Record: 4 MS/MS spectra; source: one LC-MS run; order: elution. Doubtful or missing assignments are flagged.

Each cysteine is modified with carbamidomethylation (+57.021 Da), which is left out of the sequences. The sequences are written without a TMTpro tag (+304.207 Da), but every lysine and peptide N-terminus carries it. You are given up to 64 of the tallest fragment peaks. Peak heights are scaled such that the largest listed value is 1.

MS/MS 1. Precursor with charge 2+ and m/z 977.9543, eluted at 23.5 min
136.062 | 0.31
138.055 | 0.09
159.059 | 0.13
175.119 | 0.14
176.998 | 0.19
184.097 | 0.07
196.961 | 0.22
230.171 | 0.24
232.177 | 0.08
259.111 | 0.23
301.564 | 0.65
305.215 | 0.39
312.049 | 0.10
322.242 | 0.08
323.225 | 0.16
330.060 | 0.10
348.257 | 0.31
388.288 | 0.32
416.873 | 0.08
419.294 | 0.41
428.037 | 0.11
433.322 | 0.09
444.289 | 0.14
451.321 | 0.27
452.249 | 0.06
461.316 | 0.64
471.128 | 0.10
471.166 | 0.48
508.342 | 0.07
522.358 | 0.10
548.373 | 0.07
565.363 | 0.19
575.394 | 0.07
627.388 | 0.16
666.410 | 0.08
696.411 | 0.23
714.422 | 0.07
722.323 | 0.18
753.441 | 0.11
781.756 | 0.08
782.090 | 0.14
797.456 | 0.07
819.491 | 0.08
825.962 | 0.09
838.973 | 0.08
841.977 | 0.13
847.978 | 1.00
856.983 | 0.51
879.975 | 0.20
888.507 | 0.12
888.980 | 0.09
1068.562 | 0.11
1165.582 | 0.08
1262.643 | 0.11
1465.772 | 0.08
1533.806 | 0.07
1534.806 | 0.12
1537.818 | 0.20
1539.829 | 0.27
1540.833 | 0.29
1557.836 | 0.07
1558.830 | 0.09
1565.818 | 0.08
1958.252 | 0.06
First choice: RPS(+79.97)SM(+15.99)Y(+79.97)STGGK
Estimated confidence: toss-up
Other candidates: RPSS(+79.97)M(+15.99)Y(+79.97)STGGK (long shot)
These differ only in where the modification sits.
Marked peaks for the first candidate:
136.062 | 0.31 = ?
138.055 | 0.09 = ?
159.059 | 0.13 = ?
175.119 | 0.14 = ?
176.998 | 0.19 = ?
184.097 | 0.07 = ?
196.961 | 0.22 = ?
230.171 | 0.24 = ?
232.177 | 0.08 = ?
259.111 | 0.23 = ?
301.564 | 0.65 = ?
305.215 | 0.39 = whole tag
312.049 | 0.10 = ?
322.242 | 0.08 = ?
323.225 | 0.16 = ?
330.060 | 0.10 = ?
348.257 | 0.31 = ?
388.288 | 0.32 = ?
416.873 | 0.08 = ?
419.294 | 0.41 = ?
428.037 | 0.11 = ?
433.322 | 0.09 = a1
444.289 | 0.14 = ?
451.321 | 0.27 = y1
452.249 | 0.06 = ?
461.316 | 0.64 = b1
471.128 | 0.10 = ?
471.166 | 0.48 = ?
508.342 | 0.07 = y2
522.358 | 0.10 = ?
548.373 | 0.07 = ?
565.363 | 0.19 = y3
575.394 | 0.07 = ?
627.388 | 0.16 = b3-H3PO4
666.410 | 0.08 = y4
696.411 | 0.23 = ?
714.422 | 0.07 = b4-H3PO4
722.323 | 0.18 = ?
753.441 | 0.11 = y5
781.756 | 0.08 = ?
782.090 | 0.14 = ?
797.456 | 0.07 = ?
819.491 | 0.08 = ?
825.962 | 0.09 = ?
838.973 | 0.08 = ?
841.977 | 0.13 = ?
847.978 | 1.00 = ?
856.983 | 0.51 = ?
879.975 | 0.20 = ?
888.507 | 0.12 = ?
888.980 | 0.09 = ?
1068.562 | 0.11 = ?
1165.582 | 0.08 = ?
1262.643 | 0.11 = ?
1465.772 | 0.08 = ?
1533.806 | 0.07 = ?
1534.806 | 0.12 = ?
1537.818 | 0.20 = ?
1539.829 | 0.27 = ?
1540.833 | 0.29 = ?
1557.836 | 0.07 = ?
1558.830 | 0.09 = ?
1565.818 | 0.08 = ?
1958.252 | 0.06 = ?

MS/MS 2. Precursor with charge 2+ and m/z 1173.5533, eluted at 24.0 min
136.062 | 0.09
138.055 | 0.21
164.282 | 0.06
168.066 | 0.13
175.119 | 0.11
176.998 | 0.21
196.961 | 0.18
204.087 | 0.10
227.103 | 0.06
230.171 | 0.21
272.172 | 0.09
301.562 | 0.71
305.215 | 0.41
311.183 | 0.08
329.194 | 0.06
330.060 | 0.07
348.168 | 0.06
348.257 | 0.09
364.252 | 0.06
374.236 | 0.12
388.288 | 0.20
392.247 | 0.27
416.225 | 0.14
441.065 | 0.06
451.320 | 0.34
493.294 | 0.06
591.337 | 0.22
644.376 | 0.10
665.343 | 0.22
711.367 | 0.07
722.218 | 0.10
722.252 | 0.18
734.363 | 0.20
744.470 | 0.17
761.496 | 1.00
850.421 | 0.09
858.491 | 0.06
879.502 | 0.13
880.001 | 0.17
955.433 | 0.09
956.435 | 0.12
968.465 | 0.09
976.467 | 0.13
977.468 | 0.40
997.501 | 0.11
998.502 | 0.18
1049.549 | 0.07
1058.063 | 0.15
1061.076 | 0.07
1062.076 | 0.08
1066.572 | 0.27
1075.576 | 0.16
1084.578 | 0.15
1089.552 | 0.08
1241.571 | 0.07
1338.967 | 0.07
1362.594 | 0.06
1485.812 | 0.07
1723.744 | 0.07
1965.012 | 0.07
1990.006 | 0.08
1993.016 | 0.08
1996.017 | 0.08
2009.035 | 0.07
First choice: STGDS(+79.97)QNLGSSS(+79.97)PGRK
Estimated confidence: likely
Other candidates: STGDS(+79.97)QNLGS(+79.97)SSPGRK (long shot); STGDS(+79.97)QNLGSS(+79.97)SPGRK (long shot)
These differ only in where the modification sits.
From protein: Growth arrest-specific protein 7 (Gas7, Q60780)
Marked peaks for the first candidate:
136.062 | 0.09 = ?
138.055 | 0.21 = ?
164.282 | 0.06 = ?
168.066 | 0.13 = ?
175.119 | 0.11 = ?
176.998 | 0.21 = ?
196.961 | 0.18 = ?
204.087 | 0.10 = ?
227.103 | 0.06 = ?
230.171 | 0.21 = ?
272.172 | 0.09 = ?
301.562 | 0.71 = ?
305.215 | 0.41 = whole tag
311.183 | 0.08 = int(PGR)
329.194 | 0.06 = ?
330.060 | 0.07 = ?
348.168 | 0.06 = ?
348.257 | 0.09 = ?
364.252 | 0.06 = a1
374.236 | 0.12 = ?
388.288 | 0.20 = ?
392.247 | 0.27 = b1
416.225 | 0.14 = ?
441.065 | 0.06 = ?
451.320 | 0.34 = y1
493.294 | 0.06 = b2
591.337 | 0.22 = ?
644.376 | 0.10 = ?
665.343 | 0.22 = b4
711.367 | 0.07 = ?
722.218 | 0.10 = ?
722.252 | 0.18 = ?
734.363 | 0.20 = b5-H3PO4
744.470 | 0.17 = y4-NH3
761.496 | 1.00 = y4
850.421 | 0.09 = ?
858.491 | 0.06 = ?
879.502 | 0.13 = ?
880.001 | 0.17 = ?
955.433 | 0.09 = ?
956.435 | 0.12 = ?
968.465 | 0.09 = ?
976.467 | 0.13 = b7-H3PO4
977.468 | 0.40 = ?
997.501 | 0.11 = ?
998.502 | 0.18 = y6-NH3
1049.549 | 0.07 = ?
1058.063 | 0.15 = ?
1061.076 | 0.07 = ?
1062.076 | 0.08 = ?
1066.572 | 0.27 = ?
1075.576 | 0.16 = ?
1084.578 | 0.15 = ?
1089.552 | 0.08 = b8-H3PO4
1241.571 | 0.07 = ?
1338.967 | 0.07 = ?
1362.594 | 0.06 = ?
1485.812 | 0.07 = ?
1723.744 | 0.07 = ?
1965.012 | 0.07 = ?
1990.006 | 0.08 = ?
1993.016 | 0.08 = ?
1996.017 | 0.08 = ?
2009.035 | 0.07 = ?

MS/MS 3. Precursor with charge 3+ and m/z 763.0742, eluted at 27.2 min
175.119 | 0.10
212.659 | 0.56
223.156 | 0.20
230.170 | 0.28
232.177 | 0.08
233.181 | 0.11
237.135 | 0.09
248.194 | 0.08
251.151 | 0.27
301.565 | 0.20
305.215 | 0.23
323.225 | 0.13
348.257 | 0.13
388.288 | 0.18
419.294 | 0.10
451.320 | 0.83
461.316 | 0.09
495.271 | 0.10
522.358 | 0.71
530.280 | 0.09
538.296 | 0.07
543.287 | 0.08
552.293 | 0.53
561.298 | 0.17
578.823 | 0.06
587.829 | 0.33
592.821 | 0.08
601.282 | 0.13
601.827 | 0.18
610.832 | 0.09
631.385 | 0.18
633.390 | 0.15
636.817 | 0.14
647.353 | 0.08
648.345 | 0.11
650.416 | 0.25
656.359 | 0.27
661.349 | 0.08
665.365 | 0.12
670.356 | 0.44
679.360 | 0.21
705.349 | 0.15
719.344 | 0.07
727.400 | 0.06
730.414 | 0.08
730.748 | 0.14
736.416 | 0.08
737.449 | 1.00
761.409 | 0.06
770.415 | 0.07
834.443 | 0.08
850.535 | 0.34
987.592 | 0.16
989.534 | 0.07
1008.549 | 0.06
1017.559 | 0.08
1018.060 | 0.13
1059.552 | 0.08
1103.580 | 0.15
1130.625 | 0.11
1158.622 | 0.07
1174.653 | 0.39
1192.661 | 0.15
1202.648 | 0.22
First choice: RTS(+79.97)TQENVHLSQAK
Estimated confidence: toss-up
Other candidates: RT(+79.97)STQENVHLSQAK (long shot); RTST(+79.97)QENVHLSQAK (long shot)
These differ only in where the modification sits.
From protein: Membrane-bound glycerophospholipid O-acyltransferase 2 (Mboat2, Q8R3I2)
Marked peaks for the first candidate:
175.119 | 0.10 = ?
212.659 | 0.56 = ?
223.156 | 0.20 = int(HL-CO)
230.170 | 0.28 = ?
232.177 | 0.08 = ?
233.181 | 0.11 = ?
237.135 | 0.09 = int(VH)
248.194 | 0.08 = ?
251.151 | 0.27 = int(HL)
301.565 | 0.20 = ?
305.215 | 0.23 = whole tag
323.225 | 0.13 = ?
348.257 | 0.13 = ?
388.288 | 0.18 = ?
419.294 | 0.10 = ?
451.320 | 0.83 = y1
461.316 | 0.09 = b1
495.271 | 0.10 = b6-H3PO4++
522.358 | 0.71 = y2
530.280 | 0.09 = ?
538.296 | 0.07 = ?
543.287 | 0.08 = ?
552.293 | 0.53 = b7-H3PO4++
561.298 | 0.17 = ?
578.823 | 0.06 = ?
587.829 | 0.33 = ?
592.821 | 0.08 = ?
601.282 | 0.13 = b7++
601.827 | 0.18 = b8-H3PO4++
610.832 | 0.09 = ?
631.385 | 0.18 = b3-H3PO4
633.390 | 0.15 = y3-NH3
636.817 | 0.14 = ?
647.353 | 0.08 = ?
648.345 | 0.11 = ?
650.416 | 0.25 = y3
656.359 | 0.27 = ?
661.349 | 0.08 = ?
665.365 | 0.12 = ?
670.356 | 0.44 = b9-H3PO4++
679.360 | 0.21 = ?
705.349 | 0.15 = ?
719.344 | 0.07 = b9++
727.400 | 0.06 = ?
730.414 | 0.08 = p-H3PO4+++
730.748 | 0.14 = p-H3PO4+++ M+1
736.416 | 0.08 = ?
737.449 | 1.00 = y4
761.409 | 0.06 = ?
770.415 | 0.07 = b11-H3PO4++
834.443 | 0.08 = b12-H3PO4++
850.535 | 0.34 = y5
987.592 | 0.16 = y6
989.534 | 0.07 = b6-H3PO4
1008.549 | 0.06 = ?
1017.559 | 0.08 = ?
1018.060 | 0.13 = ?
1059.552 | 0.08 = ?
1103.580 | 0.15 = b7-H3PO4
1130.625 | 0.11 = ?
1158.622 | 0.07 = ?
1174.653 | 0.39 = ?
1192.661 | 0.15 = ?
1202.648 | 0.22 = b8-H3PO4

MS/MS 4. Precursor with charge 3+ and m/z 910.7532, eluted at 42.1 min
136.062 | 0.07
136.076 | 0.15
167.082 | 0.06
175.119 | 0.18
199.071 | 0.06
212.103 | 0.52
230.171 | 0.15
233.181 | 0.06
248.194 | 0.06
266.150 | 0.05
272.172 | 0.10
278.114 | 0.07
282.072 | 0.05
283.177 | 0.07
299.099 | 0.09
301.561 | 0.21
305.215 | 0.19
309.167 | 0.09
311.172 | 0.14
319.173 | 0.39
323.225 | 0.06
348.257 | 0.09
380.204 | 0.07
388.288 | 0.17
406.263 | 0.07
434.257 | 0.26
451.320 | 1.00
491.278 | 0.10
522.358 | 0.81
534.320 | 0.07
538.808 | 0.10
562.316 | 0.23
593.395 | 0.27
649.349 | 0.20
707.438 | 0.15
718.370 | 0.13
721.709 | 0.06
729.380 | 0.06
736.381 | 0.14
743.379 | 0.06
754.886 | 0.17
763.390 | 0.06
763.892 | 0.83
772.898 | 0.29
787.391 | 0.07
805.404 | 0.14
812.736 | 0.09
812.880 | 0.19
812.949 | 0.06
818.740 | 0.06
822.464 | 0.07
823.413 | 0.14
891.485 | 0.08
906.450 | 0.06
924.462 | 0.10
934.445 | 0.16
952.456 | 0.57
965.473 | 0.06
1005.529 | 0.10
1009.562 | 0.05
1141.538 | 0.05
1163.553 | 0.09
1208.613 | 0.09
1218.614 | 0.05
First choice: EGASSSEPNVSDYNS(+79.97)DNAAK
Estimated confidence: very likely
Other candidates: none found
Mods: phosphorylation on S15; Molecular formula: C97[13C]14H175N26[15N]4O47P; Monoisotopic mass: 2729.2315 Da; Precursor mass error: +2.3 ppm; Explained intensity: 57%; From protein: Diacylglycerol kinase gamma (Dgkg, Q91WG7); Residues whose order the peaks leave open: P8-N9, V10-S15
Marked peaks:
136.062 | 0.07 = ?
136.076 | 0.15 = Y immonium
167.082 | 0.06 = ?
175.119 | 0.18 = ?
199.071 | 0.06 = ?
212.103 | 0.52 = int(PN)
230.171 | 0.15 = ?
233.181 | 0.06 = ?
248.194 | 0.06 = ?
266.150 | 0.05 = ?
272.172 | 0.10 = ?
278.114 | 0.07 = int(YN)
282.072 | 0.05 = ?
283.177 | 0.07 = ?
299.099 | 0.09 = ?
301.561 | 0.21 = ?
305.215 | 0.19 = whole tag
309.167 | 0.09 = ?
311.172 | 0.14 = int(PNV)
319.173 | 0.39 = ?
323.225 | 0.06 = ?
348.257 | 0.09 = ?
380.204 | 0.07 = ?
388.288 | 0.17 = ?
406.263 | 0.07 = a1
434.257 | 0.26 = b1
451.320 | 1.00 = y1
491.278 | 0.10 = b2
522.358 | 0.81 = y2
534.320 | 0.07 = a3
538.808 | 0.10 = ?
562.316 | 0.23 = b3
593.395 | 0.27 = y3
649.349 | 0.20 = b4
707.438 | 0.15 = y4
718.370 | 0.13 = b5-H2O
721.709 | 0.06 = ?
729.380 | 0.06 = ?
736.381 | 0.14 = b5
743.379 | 0.06 = ?
754.886 | 0.17 = ?
763.390 | 0.06 = ?
763.892 | 0.83 = ?
772.898 | 0.29 = ?
787.391 | 0.07 = ?
805.404 | 0.14 = b6-H2O
812.736 | 0.09 = ?
812.880 | 0.19 = ?
812.949 | 0.06 = ?
818.740 | 0.06 = ?
822.464 | 0.07 = y5
823.413 | 0.14 = b6
891.485 | 0.08 = y6-H3PO4
906.450 | 0.06 = ?
924.462 | 0.10 = a7
934.445 | 0.16 = b7-H2O
952.456 | 0.57 = b7
965.473 | 0.06 = ?
1005.529 | 0.10 = y7-H3PO4
1009.562 | 0.05 = ?
1141.538 | 0.05 = ?
1163.553 | 0.09 = b9
1208.613 | 0.09 = ?
1218.614 | 0.05 = ?

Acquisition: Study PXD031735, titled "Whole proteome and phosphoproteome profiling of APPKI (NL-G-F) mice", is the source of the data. The sample comes from Mus musculus. Sample conditions: material: brain. Protein digestion was performed with trypsin. Fragmentation by HCD; spectra measured on Q Exactive HF.